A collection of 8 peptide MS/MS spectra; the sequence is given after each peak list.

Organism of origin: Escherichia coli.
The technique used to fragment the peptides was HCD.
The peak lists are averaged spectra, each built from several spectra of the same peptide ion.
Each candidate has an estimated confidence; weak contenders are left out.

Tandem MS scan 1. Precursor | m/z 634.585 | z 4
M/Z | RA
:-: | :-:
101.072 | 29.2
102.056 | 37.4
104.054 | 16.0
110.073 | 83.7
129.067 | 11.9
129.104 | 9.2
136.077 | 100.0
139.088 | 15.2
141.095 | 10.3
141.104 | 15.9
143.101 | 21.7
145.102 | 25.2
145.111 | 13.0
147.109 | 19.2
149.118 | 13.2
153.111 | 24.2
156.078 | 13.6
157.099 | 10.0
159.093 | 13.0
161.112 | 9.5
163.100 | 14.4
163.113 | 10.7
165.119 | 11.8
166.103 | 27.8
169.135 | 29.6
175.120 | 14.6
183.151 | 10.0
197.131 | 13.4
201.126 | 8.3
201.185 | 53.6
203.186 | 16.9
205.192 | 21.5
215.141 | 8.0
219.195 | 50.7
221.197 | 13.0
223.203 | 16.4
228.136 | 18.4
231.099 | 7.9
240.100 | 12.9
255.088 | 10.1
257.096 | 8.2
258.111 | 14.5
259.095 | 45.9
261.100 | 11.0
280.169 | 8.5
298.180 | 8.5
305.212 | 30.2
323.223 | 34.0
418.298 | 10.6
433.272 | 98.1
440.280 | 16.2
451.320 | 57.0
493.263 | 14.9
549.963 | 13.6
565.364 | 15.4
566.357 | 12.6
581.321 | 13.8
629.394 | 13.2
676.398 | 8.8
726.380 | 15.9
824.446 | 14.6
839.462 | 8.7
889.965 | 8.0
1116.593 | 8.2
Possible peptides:
1. [+304.2054]-QPVTEQEIASYYEQNK[+304.2054] (fairly high)
Order not shown by the fragments: P2-V3, T4-E7, I8-Y11, Y12-Q14
Peak labels: immonium Q = 101.072 | immonium E = 102.056 | immonium Y = 136.077 | int(PVT-H2O) = 280.169 | int(PVT) = 298.180 | cleaved tag = 305.212 | b1+ = 433.272 | y1+ = 451.320 | y5++ = 493.263 | y2+ = 565.364 | b3+ = 629.394 | y3-NH3+ = 676.398 | b7+ = 1116.593

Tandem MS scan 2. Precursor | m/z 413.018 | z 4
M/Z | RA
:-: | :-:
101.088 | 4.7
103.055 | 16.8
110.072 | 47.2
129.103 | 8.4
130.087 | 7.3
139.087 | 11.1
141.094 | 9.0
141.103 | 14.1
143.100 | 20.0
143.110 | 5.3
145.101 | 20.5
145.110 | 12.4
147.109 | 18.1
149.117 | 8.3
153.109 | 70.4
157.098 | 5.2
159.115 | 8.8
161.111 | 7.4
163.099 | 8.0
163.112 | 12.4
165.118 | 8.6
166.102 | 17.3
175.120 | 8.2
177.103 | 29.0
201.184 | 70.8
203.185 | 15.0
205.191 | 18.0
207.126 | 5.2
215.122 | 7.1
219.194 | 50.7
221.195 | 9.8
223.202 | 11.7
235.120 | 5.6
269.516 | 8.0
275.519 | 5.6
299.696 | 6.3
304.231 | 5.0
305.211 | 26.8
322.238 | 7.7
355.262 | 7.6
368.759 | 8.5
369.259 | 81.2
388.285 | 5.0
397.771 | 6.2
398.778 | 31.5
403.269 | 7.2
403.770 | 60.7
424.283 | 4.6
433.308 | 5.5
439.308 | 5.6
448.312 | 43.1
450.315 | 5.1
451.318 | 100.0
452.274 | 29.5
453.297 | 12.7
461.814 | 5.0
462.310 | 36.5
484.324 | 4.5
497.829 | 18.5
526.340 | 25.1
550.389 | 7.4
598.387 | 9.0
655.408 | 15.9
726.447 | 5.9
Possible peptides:
1. [+304.2054]-K[+304.2054]SVAGFK[+304.2054] (high)
Order not shown by the fragments: S2-V3
Peak labels: y2++ = 299.696 | cleaved tag = 305.211 | b1++ = 369.259 | b2-H2O++ = 403.770 | y1-H2O+ = 433.308 | y1+ = 451.318 | b3++ = 462.310 | b4++ = 497.829 | b5++ = 526.340 | y2+ = 598.387 | y3+ = 655.408 | y4+ = 726.447

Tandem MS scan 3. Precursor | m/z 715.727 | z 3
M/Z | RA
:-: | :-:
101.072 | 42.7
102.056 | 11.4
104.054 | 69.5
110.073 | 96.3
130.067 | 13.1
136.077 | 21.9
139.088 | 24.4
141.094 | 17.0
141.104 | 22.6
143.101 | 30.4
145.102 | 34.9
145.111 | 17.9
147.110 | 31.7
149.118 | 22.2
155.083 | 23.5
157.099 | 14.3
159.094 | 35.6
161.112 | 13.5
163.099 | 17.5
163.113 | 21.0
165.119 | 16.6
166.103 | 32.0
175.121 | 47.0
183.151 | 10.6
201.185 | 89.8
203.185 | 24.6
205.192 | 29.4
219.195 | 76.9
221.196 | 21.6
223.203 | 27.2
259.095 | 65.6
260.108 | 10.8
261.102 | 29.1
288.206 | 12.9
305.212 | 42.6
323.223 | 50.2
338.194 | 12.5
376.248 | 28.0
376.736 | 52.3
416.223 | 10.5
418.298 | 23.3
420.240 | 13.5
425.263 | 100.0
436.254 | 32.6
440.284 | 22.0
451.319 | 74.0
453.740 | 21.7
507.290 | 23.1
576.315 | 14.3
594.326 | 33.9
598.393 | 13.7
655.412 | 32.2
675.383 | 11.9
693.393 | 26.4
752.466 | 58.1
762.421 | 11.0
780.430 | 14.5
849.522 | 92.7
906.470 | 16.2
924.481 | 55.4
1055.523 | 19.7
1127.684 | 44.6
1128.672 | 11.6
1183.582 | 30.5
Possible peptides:
1. [+304.2054]-MASVSSGMQLPPGFK[+304.2054] (high)
Order not shown by the fragments: S6-G7
Peak labels: immonium Q = 101.072 | immonium M = 104.054 | cleaved tag = 305.212 | y4++ = 376.736 | y5++ = 425.263 | b1+ = 436.254 | y1+ = 451.319 | b2+ = 507.290 | b3-H2O+ = 576.315 | b3+ = 594.326 | y2+ = 598.393 | y3+ = 655.412 | b4-H2O+ = 675.383 | b4+ = 693.393 | y4+ = 752.466 | b5-H2O+ = 762.421 | b5+ = 780.430 | y5+ = 849.522 | b7-H2O+ = 906.470 | b7+ = 924.481 | b8+ = 1055.523 | b9+ = 1183.582

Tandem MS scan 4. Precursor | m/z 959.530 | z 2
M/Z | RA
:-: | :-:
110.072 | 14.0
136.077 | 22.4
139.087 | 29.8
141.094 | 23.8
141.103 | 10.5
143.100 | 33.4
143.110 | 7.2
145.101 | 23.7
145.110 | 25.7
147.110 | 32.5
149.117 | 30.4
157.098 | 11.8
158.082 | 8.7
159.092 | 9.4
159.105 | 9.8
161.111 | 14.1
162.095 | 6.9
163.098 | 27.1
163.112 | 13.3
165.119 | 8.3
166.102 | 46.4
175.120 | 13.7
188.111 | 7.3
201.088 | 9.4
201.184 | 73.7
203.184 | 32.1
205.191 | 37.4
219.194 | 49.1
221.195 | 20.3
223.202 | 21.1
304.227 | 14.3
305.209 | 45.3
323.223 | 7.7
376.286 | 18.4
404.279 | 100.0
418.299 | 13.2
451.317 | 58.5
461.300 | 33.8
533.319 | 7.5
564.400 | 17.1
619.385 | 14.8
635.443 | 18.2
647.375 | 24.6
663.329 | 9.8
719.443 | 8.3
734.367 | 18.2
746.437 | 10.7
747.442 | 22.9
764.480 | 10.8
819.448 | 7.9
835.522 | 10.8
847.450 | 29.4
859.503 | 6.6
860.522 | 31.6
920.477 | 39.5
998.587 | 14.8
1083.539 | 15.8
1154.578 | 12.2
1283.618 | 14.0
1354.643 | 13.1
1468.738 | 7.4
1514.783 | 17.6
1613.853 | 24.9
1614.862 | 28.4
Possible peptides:
1. [+304.2054]-VGWSADYAEALK[+304.2054] (high)
Order not shown by the fragments: S4-D6
Peak labels: immonium Y = 136.077 | immonium W = 159.092 | cleaved tag = 305.209 | a1+ = 376.286 | b1+ = 404.279 | y1+ = 451.317 | b2+ = 461.300 | y2+ = 564.400 | a3+ = 619.385 | y3+ = 635.443 | b3+ = 647.375 | y4+ = 764.480 | y5+ = 835.522 | b6+ = 920.477 | y6+ = 998.587 | b7+ = 1083.539 | b8+ = 1154.578 | b9+ = 1283.618 | b10+ = 1354.643 | y11+ = 1514.783

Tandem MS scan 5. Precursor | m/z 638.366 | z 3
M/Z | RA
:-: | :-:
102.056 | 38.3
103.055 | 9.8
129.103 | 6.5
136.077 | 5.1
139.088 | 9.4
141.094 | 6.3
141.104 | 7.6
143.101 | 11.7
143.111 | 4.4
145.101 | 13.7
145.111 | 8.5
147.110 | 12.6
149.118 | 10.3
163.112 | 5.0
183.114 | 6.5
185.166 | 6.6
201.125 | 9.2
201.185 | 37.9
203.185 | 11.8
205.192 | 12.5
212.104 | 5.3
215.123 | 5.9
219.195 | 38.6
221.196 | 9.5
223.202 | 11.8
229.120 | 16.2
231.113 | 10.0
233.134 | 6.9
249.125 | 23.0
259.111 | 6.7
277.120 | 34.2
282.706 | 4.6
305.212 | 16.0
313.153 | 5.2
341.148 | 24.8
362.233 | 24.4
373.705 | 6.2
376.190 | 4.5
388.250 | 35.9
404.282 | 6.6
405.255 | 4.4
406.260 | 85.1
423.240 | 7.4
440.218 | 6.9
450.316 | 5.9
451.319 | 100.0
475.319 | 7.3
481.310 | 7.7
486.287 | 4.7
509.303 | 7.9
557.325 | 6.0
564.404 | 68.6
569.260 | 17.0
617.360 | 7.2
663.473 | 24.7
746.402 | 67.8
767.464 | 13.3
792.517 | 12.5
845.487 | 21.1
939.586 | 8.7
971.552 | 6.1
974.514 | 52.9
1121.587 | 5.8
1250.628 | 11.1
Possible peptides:
1. [+304.2054]-TPGGEVEFEVIK[+304.2054] (high)
Order not shown by the fragments: P2-G4, V6-E7
Peak labels: immonium E = 102.056 | int(EV-CO) = 201.125 | int(PGG) = 212.104 | int(EV) = 229.120 | int(EF-CO) = 249.125 | int(EF-H2O) = 259.111 | int(EF) = 277.120 | y2++ = 282.706 | cleaved tag = 305.212 | int(PGGE) = 341.148 | int(VEF) = 376.190 | y4-NH3++ = 388.250 | b1+ = 406.260 | int(PGGEV) = 440.218 | y1+ = 451.319 | a2+ = 475.319 | y2+ = 564.404 | int(PGGEVE) = 569.260 | b4+ = 617.360 | y3+ = 663.473 | b5+ = 746.402 | y4+ = 792.517 | y5+ = 939.586 | b7+ = 974.514 | b8+ = 1121.587 | b9+ = 1250.628

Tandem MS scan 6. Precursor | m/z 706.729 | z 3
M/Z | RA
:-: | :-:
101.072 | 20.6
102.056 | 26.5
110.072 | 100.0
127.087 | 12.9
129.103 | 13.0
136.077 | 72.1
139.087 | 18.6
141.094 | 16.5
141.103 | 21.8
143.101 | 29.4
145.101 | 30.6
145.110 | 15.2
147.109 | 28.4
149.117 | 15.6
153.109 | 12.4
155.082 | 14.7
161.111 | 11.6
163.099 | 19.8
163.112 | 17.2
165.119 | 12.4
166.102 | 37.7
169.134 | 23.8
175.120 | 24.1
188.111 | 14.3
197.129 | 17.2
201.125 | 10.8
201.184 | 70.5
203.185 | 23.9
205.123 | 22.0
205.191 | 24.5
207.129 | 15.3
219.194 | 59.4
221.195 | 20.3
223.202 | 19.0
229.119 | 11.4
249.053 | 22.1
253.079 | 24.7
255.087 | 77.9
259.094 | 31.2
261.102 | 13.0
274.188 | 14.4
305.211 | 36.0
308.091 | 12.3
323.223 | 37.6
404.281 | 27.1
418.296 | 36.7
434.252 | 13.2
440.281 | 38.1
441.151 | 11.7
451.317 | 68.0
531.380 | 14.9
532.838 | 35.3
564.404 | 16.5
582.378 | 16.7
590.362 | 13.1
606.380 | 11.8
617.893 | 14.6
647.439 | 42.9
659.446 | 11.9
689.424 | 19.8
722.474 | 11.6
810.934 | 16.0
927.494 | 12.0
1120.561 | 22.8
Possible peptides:
1. [+304.2054]-LLQC[+57.0215]GN[+0.9840]EIYSAIK[+304.2054] (high)
Order not shown by the fragments: C4-E7, I8-Y9, S10-A11
Peak labels: immonium Q = 101.072 | immonium E = 102.056 | immonium Y = 136.077 | y2-NH3++ = 274.188 | cleaved tag = 305.211 | b1+ = 418.296 | y1+ = 451.317 | b2+ = 531.380 | y2+ = 564.404 | b3+ = 659.446 | y4+ = 722.474 | b7+ = 1120.561

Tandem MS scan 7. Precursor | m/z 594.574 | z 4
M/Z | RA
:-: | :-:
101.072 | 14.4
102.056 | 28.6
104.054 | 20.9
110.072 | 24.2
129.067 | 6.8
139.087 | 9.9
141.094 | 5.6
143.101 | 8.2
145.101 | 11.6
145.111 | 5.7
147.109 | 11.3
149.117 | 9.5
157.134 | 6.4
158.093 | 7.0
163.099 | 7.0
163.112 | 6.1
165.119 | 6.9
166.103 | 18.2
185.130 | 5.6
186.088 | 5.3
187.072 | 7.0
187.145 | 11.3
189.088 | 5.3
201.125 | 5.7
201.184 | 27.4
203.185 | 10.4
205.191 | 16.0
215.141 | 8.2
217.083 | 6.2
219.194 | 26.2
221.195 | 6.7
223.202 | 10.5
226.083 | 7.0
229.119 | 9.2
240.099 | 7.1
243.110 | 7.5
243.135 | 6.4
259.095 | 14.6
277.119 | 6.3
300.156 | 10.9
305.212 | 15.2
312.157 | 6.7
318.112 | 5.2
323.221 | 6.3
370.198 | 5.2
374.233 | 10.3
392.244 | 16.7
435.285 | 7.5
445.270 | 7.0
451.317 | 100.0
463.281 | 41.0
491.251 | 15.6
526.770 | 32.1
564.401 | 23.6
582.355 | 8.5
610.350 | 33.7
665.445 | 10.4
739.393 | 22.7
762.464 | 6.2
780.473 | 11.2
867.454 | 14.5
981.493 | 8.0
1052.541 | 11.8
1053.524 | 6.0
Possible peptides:
1. [+304.2054]-SAFEQNALEGMLDTLK[+304.2054] (high)
Order not shown by the fragments: A7-L12
Peak labels: immonium Q = 101.072 | immonium E = 102.056 | immonium M = 104.054 | int(AL-CO) = 157.134 | int(NA-CO) = 158.093 | int(AL) = 185.130 | int(NA) = 186.088 | int(EG) = 187.072 | int(TL-CO) = 187.145 | int(DT-CO) = 189.088 | int(LD-CO) = 201.125 | int(TL) = 215.141 | int(DT) = 217.083 | int(LD) = 229.119 | int(QN) = 243.110 | int(LE) = 243.135 | int(FE) = 277.119 | int(LEG) = 300.156 | cleaved tag = 305.212 | int(EGM) = 318.112 | b1+ = 392.244 | a2+ = 435.285 | b2-H2O+ = 445.270 | y1+ = 451.317 | b2+ = 463.281 | y2+ = 564.401 | a3+ = 582.355 | b3+ = 610.350 | y3+ = 665.445 | b4+ = 739.393 | y4-H2O+ = 762.464 | y4+ = 780.473 | b5+ = 867.454 | b6+ = 981.493

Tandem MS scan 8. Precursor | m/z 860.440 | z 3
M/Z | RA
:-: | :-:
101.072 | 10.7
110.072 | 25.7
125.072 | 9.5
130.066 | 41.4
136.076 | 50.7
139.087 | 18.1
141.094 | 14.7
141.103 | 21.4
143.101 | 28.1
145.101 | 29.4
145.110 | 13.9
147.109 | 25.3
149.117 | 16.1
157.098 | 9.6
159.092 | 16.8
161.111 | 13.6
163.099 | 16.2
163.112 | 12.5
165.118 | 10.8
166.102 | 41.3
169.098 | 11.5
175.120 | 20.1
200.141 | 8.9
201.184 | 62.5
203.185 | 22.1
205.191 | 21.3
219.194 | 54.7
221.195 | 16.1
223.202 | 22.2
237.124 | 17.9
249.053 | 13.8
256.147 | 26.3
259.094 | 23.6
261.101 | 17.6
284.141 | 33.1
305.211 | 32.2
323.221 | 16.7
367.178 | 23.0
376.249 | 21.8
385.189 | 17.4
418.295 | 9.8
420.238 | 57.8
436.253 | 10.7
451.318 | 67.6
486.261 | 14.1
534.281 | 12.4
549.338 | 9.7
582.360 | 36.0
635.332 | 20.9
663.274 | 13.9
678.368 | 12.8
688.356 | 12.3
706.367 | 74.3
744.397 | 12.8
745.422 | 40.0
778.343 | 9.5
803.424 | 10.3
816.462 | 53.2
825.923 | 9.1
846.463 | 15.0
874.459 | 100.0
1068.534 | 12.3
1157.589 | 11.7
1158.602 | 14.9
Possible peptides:
1. [+304.2054]-N[+0.9840]NTAPAPWTYDNIAYMK[+304.2054] (fairly high)
Order not shown by the fragments: P7-W8, T9-Y10, D11-I13
Peak labels: immonium Y = 136.076 | immonium W = 159.092 | cleaved tag = 305.211 | int(PWT-H2O) = 367.178 | int(PWT) = 385.189 | b1+ = 420.238 | y1+ = 451.318 | b2+ = 534.281 | y2+ = 582.360 | b3+ = 635.332 | int(PWTYD) = 663.274 | a4+ = 678.368 | b4-H2O+ = 688.356 | b4+ = 706.367 | y3+ = 745.422 | b5+ = 803.424 | y4+ = 816.462 | a6+ = 846.463 | b6+ = 874.459 | b8+ = 1157.589 | y7+ = 1158.602